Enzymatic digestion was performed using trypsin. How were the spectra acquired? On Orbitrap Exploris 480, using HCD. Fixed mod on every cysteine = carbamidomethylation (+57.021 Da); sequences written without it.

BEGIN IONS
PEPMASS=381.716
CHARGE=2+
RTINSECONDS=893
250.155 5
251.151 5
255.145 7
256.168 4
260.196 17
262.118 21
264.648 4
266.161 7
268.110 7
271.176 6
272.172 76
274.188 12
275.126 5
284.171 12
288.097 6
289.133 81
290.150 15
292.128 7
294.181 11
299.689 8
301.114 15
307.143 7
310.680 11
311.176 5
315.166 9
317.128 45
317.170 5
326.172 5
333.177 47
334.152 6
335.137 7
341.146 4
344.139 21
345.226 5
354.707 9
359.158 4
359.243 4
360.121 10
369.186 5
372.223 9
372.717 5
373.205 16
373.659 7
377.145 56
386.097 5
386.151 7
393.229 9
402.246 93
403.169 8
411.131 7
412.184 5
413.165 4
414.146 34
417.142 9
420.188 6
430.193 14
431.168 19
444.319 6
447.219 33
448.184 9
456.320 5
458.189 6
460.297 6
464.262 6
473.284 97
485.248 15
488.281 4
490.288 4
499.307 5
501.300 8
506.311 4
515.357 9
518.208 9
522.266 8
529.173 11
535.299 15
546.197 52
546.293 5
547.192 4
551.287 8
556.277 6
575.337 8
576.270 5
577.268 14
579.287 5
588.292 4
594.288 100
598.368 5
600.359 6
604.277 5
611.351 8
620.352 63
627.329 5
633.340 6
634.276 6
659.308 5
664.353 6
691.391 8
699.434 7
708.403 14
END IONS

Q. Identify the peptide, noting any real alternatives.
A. AAFAGGLR (prob. 0.98)

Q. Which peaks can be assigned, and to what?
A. 271.176 = y2-NH3; 290.150 = b3; 310.680 = y6^2+; 345.226 = y3; 373.205 = precursor-NH3^2+; 402.246 = y4; 473.284 = y5; 620.352 = y6; 691.391 = y7

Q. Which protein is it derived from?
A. Peptidase M16 (BHS09_05870, A0AAE6FWR2), residues 555 to 562; the same sequence is also encoded elsewhere (other genes: 1).

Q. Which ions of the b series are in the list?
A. b3.

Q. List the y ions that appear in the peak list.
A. y3, y4, y5, y6 and y7.

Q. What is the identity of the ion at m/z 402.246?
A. The annotation at m/z 402.246 is y4, which stands for the last 4 residues (GGLR), charge 1+.